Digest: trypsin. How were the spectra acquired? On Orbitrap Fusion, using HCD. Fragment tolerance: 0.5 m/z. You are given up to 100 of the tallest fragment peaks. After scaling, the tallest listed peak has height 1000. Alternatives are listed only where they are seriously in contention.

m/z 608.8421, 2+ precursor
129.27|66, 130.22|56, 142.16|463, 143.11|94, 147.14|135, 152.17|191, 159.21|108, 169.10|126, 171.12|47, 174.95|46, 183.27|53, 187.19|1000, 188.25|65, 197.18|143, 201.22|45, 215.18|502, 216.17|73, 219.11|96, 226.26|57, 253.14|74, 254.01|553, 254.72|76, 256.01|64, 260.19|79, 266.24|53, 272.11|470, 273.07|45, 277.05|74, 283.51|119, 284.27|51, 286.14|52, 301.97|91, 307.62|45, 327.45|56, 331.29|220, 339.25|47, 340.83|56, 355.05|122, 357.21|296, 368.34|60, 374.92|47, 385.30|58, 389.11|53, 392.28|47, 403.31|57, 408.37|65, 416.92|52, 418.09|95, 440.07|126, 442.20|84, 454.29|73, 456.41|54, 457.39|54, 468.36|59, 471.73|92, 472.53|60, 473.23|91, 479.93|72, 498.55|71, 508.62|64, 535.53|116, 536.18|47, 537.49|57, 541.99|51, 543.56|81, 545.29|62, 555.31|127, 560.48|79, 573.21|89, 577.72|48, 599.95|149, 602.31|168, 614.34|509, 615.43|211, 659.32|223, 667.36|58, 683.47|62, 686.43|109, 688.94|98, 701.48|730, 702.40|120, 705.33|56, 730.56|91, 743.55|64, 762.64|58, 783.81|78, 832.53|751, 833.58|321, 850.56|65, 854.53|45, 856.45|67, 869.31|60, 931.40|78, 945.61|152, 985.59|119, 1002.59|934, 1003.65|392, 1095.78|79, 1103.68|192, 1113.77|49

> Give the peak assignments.
m/z 147.14: y1
m/z 260.19: y2
m/z 331.29: y3
m/z 614.34: y5
m/z 701.48: y6
m/z 832.53: y7
m/z 945.61: y8
m/z 473.23: y8²⁺
m/z 1002.59: y9
m/z 1103.68: y10
m/z 215.18: b2
m/z 272.11: b3
m/z 385.30: b4
m/z 683.47: y6-H2O
m/z 985.59: y9-NH3
m/z 197.18: b2-H2O
m/z 187.19: a2
m/z 357.21: a4
m/z 599.95: prec-H2O²⁺
m/z 159.21: W immonium
m/z 615.43: y5 iso1
m/z 702.40: y6 iso1
m/z 833.58: y7 iso1
m/z 1003.65: y9 iso1

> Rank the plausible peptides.
1) LTGLMSPWALK	secure, 99%

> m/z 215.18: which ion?
The m/z 215.18 peak is b2, meaning the first 2 residues (LT), charge 1+.

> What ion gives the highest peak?
That's a2 at m/z 187.19, in other words the first 2 residues (LT), charge 1+, minus CO.

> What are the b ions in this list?
b2, b3 and b4.